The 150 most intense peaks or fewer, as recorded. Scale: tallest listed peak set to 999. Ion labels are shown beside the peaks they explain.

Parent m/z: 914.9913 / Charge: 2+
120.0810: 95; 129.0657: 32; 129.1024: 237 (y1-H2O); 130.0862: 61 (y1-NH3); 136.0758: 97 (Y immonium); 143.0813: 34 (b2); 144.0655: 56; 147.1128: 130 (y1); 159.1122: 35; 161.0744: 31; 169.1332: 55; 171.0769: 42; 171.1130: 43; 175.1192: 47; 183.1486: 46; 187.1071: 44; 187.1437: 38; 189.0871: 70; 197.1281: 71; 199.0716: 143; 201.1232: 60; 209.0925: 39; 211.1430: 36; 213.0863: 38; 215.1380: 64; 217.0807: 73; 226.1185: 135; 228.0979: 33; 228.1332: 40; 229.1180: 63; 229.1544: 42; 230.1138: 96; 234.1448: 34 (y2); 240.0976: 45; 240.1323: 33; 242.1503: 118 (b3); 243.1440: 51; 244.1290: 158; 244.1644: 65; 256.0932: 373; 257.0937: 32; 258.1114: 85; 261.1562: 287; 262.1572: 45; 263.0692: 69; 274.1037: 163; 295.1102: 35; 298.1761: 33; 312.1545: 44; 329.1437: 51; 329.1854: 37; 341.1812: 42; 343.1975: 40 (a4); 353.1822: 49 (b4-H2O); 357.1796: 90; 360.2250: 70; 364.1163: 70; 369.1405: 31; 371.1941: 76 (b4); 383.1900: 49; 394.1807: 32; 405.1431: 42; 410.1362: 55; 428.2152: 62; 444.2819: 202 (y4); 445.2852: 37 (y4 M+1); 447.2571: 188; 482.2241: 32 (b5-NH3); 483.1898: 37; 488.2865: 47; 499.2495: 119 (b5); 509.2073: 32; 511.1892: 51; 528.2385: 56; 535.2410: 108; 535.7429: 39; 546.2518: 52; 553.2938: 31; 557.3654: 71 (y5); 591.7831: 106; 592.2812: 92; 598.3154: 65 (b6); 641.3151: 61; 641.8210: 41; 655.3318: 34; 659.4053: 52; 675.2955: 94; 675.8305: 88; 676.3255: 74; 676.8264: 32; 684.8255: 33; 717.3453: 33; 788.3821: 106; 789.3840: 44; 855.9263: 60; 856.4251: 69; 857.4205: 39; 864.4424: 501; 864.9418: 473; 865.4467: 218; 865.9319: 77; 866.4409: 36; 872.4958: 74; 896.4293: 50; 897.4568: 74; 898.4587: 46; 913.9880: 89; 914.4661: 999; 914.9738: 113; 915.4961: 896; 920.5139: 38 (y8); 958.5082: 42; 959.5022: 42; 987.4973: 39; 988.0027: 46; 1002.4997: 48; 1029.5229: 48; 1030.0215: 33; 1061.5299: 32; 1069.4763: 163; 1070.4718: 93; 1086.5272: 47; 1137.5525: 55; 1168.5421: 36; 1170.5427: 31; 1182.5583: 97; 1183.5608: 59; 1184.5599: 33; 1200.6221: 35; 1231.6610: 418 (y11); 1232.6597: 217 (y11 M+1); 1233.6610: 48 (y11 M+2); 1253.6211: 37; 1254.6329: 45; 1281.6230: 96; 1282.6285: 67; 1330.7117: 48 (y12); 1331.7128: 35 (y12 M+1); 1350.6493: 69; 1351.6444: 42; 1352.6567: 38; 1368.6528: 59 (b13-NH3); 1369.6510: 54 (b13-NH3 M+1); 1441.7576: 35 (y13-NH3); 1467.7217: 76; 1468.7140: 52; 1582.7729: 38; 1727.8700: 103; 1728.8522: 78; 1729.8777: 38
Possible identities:
1. AAVEQVPVDAYELPLSK 99%
Formula: C83H133N19O27 | Error: +3.4 ppm | Matched intensity: 18% | Bonds covered: 10 of 16 | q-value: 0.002 | Source protein: 3-methyl-2-oxobutanoate dehydrogenase (2-methylpropanoyl-transferring) (SEUCBS140593_003352, A0ABP0BE16)

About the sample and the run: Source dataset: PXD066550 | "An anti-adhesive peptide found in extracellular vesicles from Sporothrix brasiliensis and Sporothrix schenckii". Taxonomy: Sporothrix sp. Digest: trypsin. Mass spectrometer Orbitrap Exploris 480, fragmentation HCD.